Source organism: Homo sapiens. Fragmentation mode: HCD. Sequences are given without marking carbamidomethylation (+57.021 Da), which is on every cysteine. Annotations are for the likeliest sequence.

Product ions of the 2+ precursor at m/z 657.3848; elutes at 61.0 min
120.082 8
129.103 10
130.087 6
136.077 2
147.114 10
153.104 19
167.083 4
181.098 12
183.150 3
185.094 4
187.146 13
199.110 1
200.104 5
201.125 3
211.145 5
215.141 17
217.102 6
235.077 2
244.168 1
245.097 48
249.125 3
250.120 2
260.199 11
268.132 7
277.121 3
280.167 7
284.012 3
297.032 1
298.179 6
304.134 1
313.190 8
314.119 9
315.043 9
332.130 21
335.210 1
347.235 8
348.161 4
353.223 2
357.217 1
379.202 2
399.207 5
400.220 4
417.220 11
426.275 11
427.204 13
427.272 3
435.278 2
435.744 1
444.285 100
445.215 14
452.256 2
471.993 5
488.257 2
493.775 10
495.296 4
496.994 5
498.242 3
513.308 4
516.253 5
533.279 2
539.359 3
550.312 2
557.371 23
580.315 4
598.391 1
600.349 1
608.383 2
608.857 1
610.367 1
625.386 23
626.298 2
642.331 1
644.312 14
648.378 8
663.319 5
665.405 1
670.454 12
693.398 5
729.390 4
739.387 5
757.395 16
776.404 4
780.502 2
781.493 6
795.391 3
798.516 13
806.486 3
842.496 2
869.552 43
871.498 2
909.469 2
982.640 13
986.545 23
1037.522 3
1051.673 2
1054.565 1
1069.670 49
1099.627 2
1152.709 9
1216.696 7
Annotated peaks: y1 +K (147.114), y2 +L (260.199), y3 +S (347.235), y4 +P (444.285), y5 +L (557.371), y6 +I (670.454), y7 +Q (798.516), y8 +A (869.552), y8^2 (435.278), y9 +I (982.640), y10 +S (1069.670), y11 +M[+15.9949] (1216.696), y11^2 (608.857), b2 +PM[+15.9949] (245.097), b3 +S (332.130), b4 +I (445.215), b5 +A (516.253), b6 +Q (644.312), b7 +I (757.395), b10 +LPS (1054.565), y1-18 (129.103), y1-17 (130.087), y4-18 (426.275), y5-18 (539.359), y7-18 (780.502), y7-17 (781.493), y11-64 (1152.709), y11-17^2 (600.349), b2-64 (181.098), b3-64 (268.132), b3-18 (314.119), b4-18 (427.204), b5-64 (452.256), b5-18 (498.242), b6-64 (580.315), b6-18 (626.298), b7-64 (693.398), b7-18 (739.387), b8-64 (806.486), a2 (217.102), a3 (304.134), a4 (417.220), a5 (488.257), parent-64^2 (625.386), parent-18^2 (648.378), int(PS-18) (167.083), int(LP-28) (183.150), int(PS) (185.094), int(AQ) (200.104), int(SI) (201.125), int(LP) (211.145), int(M[+15.9949]S) (235.077), int(LPS-18) (280.167), int(LPS) (298.179), int(IAQ) (313.190), int(M[+15.9949]SI) (348.161), int(SIAQ) (400.220)
Possible peptides:
1. PM[+15.9949]SIAQILPSLK, probability 99%
Modifications: oxidation on M2
Calculated monoisotopic mass: 1312.7425 Da
Precursor error: +9.6 ppm
Explained intensity: 77%
Protein match: Cobalamin binding intrinsic factor (CBLIF, P27352)
Position in protein: 265-276
Observed mass: 1312.755 Da
Order not shown by the fragments: none